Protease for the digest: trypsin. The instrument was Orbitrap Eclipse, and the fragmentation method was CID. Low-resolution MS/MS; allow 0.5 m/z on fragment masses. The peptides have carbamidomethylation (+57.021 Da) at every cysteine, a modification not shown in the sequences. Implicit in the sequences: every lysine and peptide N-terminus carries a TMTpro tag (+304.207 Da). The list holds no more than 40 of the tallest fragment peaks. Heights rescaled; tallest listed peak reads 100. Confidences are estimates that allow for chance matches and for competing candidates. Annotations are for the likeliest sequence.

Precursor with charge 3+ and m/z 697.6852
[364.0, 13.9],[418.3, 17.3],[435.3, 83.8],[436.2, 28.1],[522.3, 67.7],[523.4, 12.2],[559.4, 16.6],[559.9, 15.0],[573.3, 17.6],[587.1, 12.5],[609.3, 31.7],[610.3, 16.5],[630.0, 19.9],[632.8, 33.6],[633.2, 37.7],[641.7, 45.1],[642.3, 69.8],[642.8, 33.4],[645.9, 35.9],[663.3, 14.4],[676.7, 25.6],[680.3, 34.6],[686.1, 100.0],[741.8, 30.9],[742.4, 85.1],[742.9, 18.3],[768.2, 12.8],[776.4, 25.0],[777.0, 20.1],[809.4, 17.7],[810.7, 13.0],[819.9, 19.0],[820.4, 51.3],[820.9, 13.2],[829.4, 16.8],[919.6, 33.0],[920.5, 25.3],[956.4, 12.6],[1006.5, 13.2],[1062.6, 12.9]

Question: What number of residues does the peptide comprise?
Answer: It has 15 residues.

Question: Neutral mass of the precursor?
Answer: 2090.034 Da, calculated as (m/z − 1.00728) × 3.

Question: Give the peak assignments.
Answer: {"435.3": "y(3) +PYR", "522.3": "y(4) +S", "609.3": "y(5) +S", "809.4": "y(7) +LS", "956.4": "y(8) +M[Oxidation]", "587.1": "y(10)²⁺ +SE", "418.3": "b(1) +L", "919.6": "b(5)", "1006.5": "b(6) +S", "642.3": "b(8)²⁺ +EM[Oxidation]", "742.4": "b(10)²⁺ +LS", "559.4": "b(7)-H2O²⁺", "776.4": "b(11)-H2O²⁺", "436.2": "y(3) iso1", "523.4": "y(4) iso1", "610.3": "y(5) iso1"}

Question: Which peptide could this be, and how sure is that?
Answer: LLDCLSEM[Oxidation]LSSSPYR
Chance of being right: 0.99
Also possible: none close

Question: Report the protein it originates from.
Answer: TetR/AcrR family transcriptional regulator (J4032_33725, A0ABY3WT36), residues 24 to 38.

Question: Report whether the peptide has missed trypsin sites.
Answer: Zero missed sites.

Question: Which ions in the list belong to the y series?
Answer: y3, y4, y5, y7, y8 and y10.

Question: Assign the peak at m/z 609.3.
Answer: The ion at m/z 609.3 is y(5), corresponding to the last 5 residues (SSPYR), charge 1+.